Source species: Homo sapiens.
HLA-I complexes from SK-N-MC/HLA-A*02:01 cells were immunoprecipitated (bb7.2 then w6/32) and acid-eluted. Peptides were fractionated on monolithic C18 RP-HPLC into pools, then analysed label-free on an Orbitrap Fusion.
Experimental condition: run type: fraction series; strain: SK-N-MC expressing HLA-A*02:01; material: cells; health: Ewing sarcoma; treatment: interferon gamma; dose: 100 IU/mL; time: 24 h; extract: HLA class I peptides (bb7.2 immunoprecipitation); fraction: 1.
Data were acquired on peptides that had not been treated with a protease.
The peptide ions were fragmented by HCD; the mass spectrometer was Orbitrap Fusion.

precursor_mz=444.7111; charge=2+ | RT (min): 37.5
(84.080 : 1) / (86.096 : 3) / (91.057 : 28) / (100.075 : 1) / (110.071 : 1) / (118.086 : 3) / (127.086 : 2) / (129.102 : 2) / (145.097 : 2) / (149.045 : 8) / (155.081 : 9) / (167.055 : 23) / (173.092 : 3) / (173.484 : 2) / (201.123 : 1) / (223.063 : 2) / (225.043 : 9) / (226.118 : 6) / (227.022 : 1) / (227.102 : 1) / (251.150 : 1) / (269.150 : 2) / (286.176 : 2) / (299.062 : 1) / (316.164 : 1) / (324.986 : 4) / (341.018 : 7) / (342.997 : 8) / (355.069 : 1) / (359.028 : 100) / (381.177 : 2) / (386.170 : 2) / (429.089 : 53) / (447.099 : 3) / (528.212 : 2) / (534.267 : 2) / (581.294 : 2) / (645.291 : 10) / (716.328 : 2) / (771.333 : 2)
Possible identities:
* ATAPGPEM(+15.99)V | 90%
Mods: oxidation on M8
Calculated mass: 887.4059 Da
Precursor error: +2.0 ppm
Bond coverage: 3 of 8
From protein: N-lysine methyltransferase KMT5A (KMT5A, Q9NQR1)
Protein positions: 65-73
Organism: Homo sapiens
Residues the ladder does not order: A1-T2, P4-M8
Matched peaks: 100.075 y(1)-H2O, 118.086 y(1), 145.097 a(2), 155.081 b(2)-H2O, 173.092 b(2), 201.123 y(2)-CH4SO, 226.118 b(3)-H2O, 581.294 y(6)-CH4SO, 645.291 y(6), 716.328 y(7), 771.333 b(8)